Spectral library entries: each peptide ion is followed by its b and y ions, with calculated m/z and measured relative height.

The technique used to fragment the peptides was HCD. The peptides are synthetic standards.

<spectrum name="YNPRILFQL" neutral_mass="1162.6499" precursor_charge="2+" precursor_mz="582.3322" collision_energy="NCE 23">
<peak_list>
<ion mass="1032.562" abundance="0.24" assignment="b8"/>
<ion mass="904.504" abundance="0.58" assignment="b7"/>
<ion mass="886.551" abundance="1.00" assignment="y7"/>
<ion mass="757.436" abundance="0.44" assignment="b6"/>
<ion mass="644.352" abundance="0.05" assignment="b5"/>
<ion mass="516.785" abundance="0.45" assignment="b8(2+)"/>
<ion mass="452.756" abundance="0.10" assignment="b7(2+)"/>
<ion mass="443.779" abundance="0.11" assignment="y7(2+)"/>
<ion mass="407.229" abundance="0.16" assignment="y3"/>
<ion mass="278.114" abundance="0.56" assignment="b2"/>
<ion mass="260.160" abundance="0.21" assignment="y2"/>
<ion mass="132.102" abundance="0.15" assignment="y1"/>
</peak_list>
</spectrum>

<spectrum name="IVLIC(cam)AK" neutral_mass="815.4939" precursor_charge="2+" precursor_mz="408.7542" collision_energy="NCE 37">
<peak_list>
<ion mass="703.417" abundance="0.08" assignment="y6"/>
<ion mass="604.349" abundance="0.32" assignment="y5"/>
<ion mass="491.265" abundance="0.31" assignment="y4"/>
<ion mass="378.181" abundance="1.00" assignment="y3"/>
<ion mass="326.244" abundance="0.04" assignment="b3"/>
<ion mass="218.150" abundance="0.28" assignment="y2"/>
<ion mass="213.160" abundance="0.34" assignment="b2"/>
<ion mass="147.113" abundance="0.26" assignment="y1"/>
</peak_list>
</spectrum>

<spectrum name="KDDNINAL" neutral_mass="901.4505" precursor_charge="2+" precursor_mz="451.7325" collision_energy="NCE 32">
<peak_list>
<ion mass="771.363" abundance="0.17" assignment="b7"/>
<ion mass="700.326" abundance="0.34" assignment="b6"/>
<ion mass="586.283" abundance="0.62" assignment="b5"/>
<ion mass="473.199" abundance="1.00" assignment="b4"/>
<ion mass="386.185" abundance="0.06" assignment="b7(2+)"/>
<ion mass="359.156" abundance="0.12" assignment="b3"/>
<ion mass="350.667" abundance="0.02" assignment="b6(2+)"/>
<ion mass="317.182" abundance="0.02" assignment="y3"/>
<ion mass="293.645" abundance="0.04" assignment="b5(2+)"/>
<ion mass="244.129" abundance="0.09" assignment="b2"/>
<ion mass="203.139" abundance="0.39" assignment="y2"/>
<ion mass="132.102" abundance="0.80" assignment="y1"/>
</peak_list>
</spectrum>

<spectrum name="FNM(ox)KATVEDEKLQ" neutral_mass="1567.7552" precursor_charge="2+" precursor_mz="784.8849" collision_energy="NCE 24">
<peak_list>
<ion mass="1181.514" abundance="0.17" assignment="b10"/>
<ion mass="1052.472" abundance="0.17" assignment="b9"/>
<ion mass="1032.521" abundance="0.33" assignment="y9"/>
<ion mass="961.484" abundance="0.33" assignment="y8"/>
<ion mass="761.368" abundance="0.33" assignment="y6"/>
<ion mass="711.850" abundance="1.00" assignment="b12(2+)"/>
<ion mass="655.308" abundance="0.33" assignment="b11(2+)"/>
<ion mass="608.286" abundance="0.17" assignment="b5"/>
<ion mass="517.298" abundance="0.33" assignment="y4"/>
<ion mass="409.154" abundance="0.17" assignment="b3"/>
<ion mass="388.255" abundance="0.17" assignment="y3"/>
<ion mass="260.160" abundance="0.33" assignment="y2"/>
<ion mass="147.076" abundance="0.33" assignment="y1"/>
</peak_list>
</spectrum>

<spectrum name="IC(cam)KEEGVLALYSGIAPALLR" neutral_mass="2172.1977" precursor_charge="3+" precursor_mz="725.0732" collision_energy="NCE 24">
<peak_list>
<ion mass="1420.714" abundance="0.05" assignment="b13"/>
<ion mass="1276.661" abundance="0.04" assignment="b11"/>
<ion mass="1244.736" abundance="0.03" assignment="y12"/>
<ion mass="1173.699" abundance="0.07" assignment="y11"/>
<ion mass="1113.597" abundance="0.30" assignment="b10"/>
<ion mass="1060.615" abundance="0.49" assignment="y10"/>
<ion mass="1000.513" abundance="0.34" assignment="b9"/>
<ion mass="950.549" abundance="0.03" assignment="y18(2+)"/>
<ion mass="929.476" abundance="0.09" assignment="b8"/>
<ion mass="897.552" abundance="1.00" assignment="y9"/>
<ion mass="816.392" abundance="0.14" assignment="b7"/>
<ion mass="810.520" abundance="0.87" assignment="y8"/>
<ion mass="802.921" abundance="0.04" assignment="b15(2+)"/>
<ion mass="767.403" abundance="0.05" assignment="b14(2+)"/>
<ion mass="753.498" abundance="0.28" assignment="y7"/>
<ion mass="717.324" abundance="0.02" assignment="b6"/>
<ion mass="710.861" abundance="0.13" assignment="b13(2+)"/>
<ion mass="682.350" abundance="0.08" assignment="b12(2+)"/>
<ion mass="660.302" abundance="0.03" assignment="b5"/>
<ion mass="640.414" abundance="0.77" assignment="y6"/>
<ion mass="638.834" abundance="0.10" assignment="b11(2+)"/>
<ion mass="587.353" abundance="0.02" assignment="y11(2+)"/>
<ion mass="569.377" abundance="0.86" assignment="y5"/>
<ion mass="557.302" abundance="0.35" assignment="b10(2+)"/>
<ion mass="531.260" abundance="0.02" assignment="b4"/>
<ion mass="530.811" abundance="0.08" assignment="y10(2+)"/>
<ion mass="500.760" abundance="0.48" assignment="b9(2+)"/>
<ion mass="472.324" abundance="0.01" assignment="y4"/>
<ion mass="465.242" abundance="0.08" assignment="b8(2+)"/>
<ion mass="449.279" abundance="0.01" assignment="y9(2+)"/>
<ion mass="408.700" abundance="0.02" assignment="b7(2+)"/>
<ion mass="402.217" abundance="0.02" assignment="b3"/>
<ion mass="401.287" abundance="0.02" assignment="y3"/>
<ion mass="320.711" abundance="0.03" assignment="y6(2+)"/>
<ion mass="288.203" abundance="0.02" assignment="y2"/>
<ion mass="285.192" abundance="0.12" assignment="y5(2+)"/>
<ion mass="274.122" abundance="0.05" assignment="b2"/>
<ion mass="175.119" abundance="0.02" assignment="y1"/>
</peak_list>
</spectrum>